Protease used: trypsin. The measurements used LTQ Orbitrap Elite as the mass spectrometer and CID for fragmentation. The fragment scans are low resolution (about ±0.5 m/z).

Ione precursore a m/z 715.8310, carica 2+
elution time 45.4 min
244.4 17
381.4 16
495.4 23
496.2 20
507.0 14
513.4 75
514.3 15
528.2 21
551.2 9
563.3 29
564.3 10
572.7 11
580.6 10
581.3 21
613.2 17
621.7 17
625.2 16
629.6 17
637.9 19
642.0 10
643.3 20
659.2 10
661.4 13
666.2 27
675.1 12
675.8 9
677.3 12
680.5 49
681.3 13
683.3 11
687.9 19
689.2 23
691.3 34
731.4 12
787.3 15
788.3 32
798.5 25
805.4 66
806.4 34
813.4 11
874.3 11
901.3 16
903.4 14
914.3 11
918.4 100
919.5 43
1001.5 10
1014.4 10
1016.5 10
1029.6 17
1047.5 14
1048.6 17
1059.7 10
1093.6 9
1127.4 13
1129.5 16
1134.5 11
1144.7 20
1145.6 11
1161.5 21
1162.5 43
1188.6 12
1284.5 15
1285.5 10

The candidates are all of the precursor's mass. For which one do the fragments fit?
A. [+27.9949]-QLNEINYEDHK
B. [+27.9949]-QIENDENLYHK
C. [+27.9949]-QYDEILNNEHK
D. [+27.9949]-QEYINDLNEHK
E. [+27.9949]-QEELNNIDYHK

Answer: A
Series b and y, matched ions: 11 for A, 6 for B, 4 for C, 4 for D and 8 for E.

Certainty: probable, 90%
Matched peaks: b4-NH3 496.2, b4 513.4, b4 isotope 514.3, y4 528.2, y9++ 581.3, y10++ 637.9, y5 691.3, y6-H2O 787.3, y6-NH3 788.3, y6 805.4, y6 isotope 806.4, b7 903.4, y7 918.4, y7 isotope 919.5, b8-H2O 1014.4, y8 1047.5, b9-H2O 1129.5, y9 1161.5, b10 1284.5, b10 isotope 1285.5